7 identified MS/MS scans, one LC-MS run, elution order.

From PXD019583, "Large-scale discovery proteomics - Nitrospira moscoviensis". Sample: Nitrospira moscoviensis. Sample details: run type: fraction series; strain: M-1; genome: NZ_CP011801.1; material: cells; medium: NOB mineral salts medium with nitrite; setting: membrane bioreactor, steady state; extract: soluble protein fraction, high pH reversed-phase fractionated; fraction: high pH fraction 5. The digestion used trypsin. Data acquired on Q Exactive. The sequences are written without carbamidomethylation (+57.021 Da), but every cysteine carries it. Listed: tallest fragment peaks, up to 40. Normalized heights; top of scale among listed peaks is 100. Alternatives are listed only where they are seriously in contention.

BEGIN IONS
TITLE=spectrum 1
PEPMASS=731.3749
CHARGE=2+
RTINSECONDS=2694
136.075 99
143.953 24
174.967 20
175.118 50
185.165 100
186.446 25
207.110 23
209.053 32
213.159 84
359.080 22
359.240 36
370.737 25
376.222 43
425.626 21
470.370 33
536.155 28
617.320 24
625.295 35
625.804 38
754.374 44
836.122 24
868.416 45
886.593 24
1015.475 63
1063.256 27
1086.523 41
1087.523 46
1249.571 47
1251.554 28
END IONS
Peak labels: 175.118 = y1, 359.240 = y3, 617.320 = y5, 754.374 = y6, 868.416 = y7, 1015.475 = y8, 1086.523 = y9, 1249.571 = y10, 625.295 = y10++, 213.159 = b2, 376.222 = b3, 185.165 = a2, 136.075 = immonium Y, 1087.523 = y9 isotope
Candidate: LVYAFNHEEAIR
P(correct): 0.99

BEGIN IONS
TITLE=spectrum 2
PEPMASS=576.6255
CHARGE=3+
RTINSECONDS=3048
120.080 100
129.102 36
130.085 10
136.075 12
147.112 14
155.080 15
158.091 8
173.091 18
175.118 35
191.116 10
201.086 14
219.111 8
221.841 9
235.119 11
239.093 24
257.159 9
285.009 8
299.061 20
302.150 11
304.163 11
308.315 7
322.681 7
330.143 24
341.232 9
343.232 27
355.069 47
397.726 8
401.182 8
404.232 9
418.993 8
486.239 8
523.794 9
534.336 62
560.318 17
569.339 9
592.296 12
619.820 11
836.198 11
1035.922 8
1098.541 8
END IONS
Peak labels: 147.112 = y1, 343.232 = y3, 619.820 = y11++, 201.086 = b2, 129.102 = y1-H2O, 130.085 = y1-NH3, 330.143 = b3-H2O, 401.182 = b4-H2O, 173.091 = a2, 120.080 = immonium F, 136.075 = immonium Y
Candidate: EAFAAGAM(+15.99)DYITKPVK
P(correct): 0.90

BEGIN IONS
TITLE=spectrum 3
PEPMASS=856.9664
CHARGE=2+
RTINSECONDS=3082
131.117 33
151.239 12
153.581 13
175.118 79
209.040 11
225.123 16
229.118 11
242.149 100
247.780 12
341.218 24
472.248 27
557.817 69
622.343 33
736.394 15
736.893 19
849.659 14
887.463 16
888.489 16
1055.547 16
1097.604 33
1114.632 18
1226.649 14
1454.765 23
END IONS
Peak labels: 175.118 = y1, 472.248 = y4, 1114.632 = y9, 557.817 = y9++, 622.343 = y10++, 736.394 = y12++, 242.149 = b2, 341.218 = b3, 887.463 = y7-NH3, 1097.604 = y9-NH3, 1226.649 = y10-NH3, 1454.765 = y12-NH3, 225.123 = b2-NH3, 229.118 = VE internal, 736.893 = y12++ isotope
Candidate: IQVEEPIYIRPAER
P(correct): 0.90

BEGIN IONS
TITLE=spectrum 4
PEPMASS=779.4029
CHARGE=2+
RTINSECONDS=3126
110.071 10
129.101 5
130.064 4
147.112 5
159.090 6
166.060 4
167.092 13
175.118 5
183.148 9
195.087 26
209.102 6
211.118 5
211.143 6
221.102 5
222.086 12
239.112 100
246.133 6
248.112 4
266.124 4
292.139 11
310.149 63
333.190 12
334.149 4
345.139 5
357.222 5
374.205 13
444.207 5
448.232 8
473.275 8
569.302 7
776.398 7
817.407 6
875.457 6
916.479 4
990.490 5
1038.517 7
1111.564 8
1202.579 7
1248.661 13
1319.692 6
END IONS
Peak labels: 147.112 = y1, 333.190 = y2, 875.457 = y7, 1038.517 = y8, 1248.661 = y10, 1319.692 = y11, 239.112 = b2, 310.149 = b3, 129.101 = y1-H2O, 221.102 = b2-H2O, 292.139 = b3-H2O, 211.118 = a2, 183.148 = PI-CO internal, 209.102 = HA internal, 211.143 = PI internal, 345.139 = TQD internal, 374.205 = PIY internal, 444.207 = VTQD internal, 473.275 = PIYV internal, 110.071 = immonium H, 159.090 = immonium W
Candidate: THAPIYVTQDVWK
P(correct): 0.99
Another precursor seems to contribute: SIRPDATAIADLCR (2+, m/z 779.90): 175.118 = y1, 357.222 = b3, 448.232 = y3, 569.302 = b5, 1111.564 = b11, 1202.579 = y11

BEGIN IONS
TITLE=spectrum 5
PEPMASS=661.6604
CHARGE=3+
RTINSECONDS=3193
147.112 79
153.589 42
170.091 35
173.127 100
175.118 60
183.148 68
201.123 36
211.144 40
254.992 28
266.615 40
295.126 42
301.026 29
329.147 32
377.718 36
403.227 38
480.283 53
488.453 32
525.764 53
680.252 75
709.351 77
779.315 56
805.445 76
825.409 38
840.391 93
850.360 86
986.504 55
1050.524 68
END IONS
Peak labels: 147.112 = y1, 480.283 = y4, 805.445 = y7, 403.227 = y7++, 680.252 = b6, 779.315 = b7, 850.360 = b8
Candidate: HNNPCGVALGGTPVEAYVK
P(correct): 0.90

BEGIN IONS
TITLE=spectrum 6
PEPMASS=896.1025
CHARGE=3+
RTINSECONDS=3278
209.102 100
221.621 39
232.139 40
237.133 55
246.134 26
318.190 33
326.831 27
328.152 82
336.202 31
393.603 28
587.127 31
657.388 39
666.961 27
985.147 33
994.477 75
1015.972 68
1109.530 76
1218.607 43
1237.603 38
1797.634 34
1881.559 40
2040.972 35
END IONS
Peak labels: 232.139 = y2, 994.477 = y9, 1109.530 = y10, 1237.603 = y11, 209.102 = b2, 657.388 = b6, 328.152 = b3-H2O, 237.133 = HV internal, 336.202 = HVV internal
Candidate: HAHVVLPACTYAEKDGTFTNLEGR
P(correct): 0.90

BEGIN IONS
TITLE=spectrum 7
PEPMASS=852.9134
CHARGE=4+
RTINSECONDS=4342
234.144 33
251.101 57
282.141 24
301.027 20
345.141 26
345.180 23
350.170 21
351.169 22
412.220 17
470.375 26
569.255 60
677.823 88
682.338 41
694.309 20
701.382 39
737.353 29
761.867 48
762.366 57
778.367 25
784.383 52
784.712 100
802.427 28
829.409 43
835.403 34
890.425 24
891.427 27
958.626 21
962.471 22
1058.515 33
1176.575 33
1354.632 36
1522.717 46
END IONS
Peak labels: 234.144 = y2, 701.382 = y6, 802.427 = y7, 962.471 = y8, 1354.632 = y12, 677.823 = y12++, 1522.717 = y14, 761.867 = y14++, 835.403 = y15++, 784.383 = y22+++, 251.101 = b2, 350.170 = b3, 694.309 = b6, 890.425 = b8, 1058.515 = b10, 345.180 = y3-NH3, 345.141 = SQE internal, 569.255 = PPSSAE internal, 762.366 = y14++ isotope, 784.712 = y22+++ isotope, 891.427 = b8 isotope
Candidate: SYVSQEPVPAPPSSAEIFPAPASHCTPELQSK
P(correct): 0.90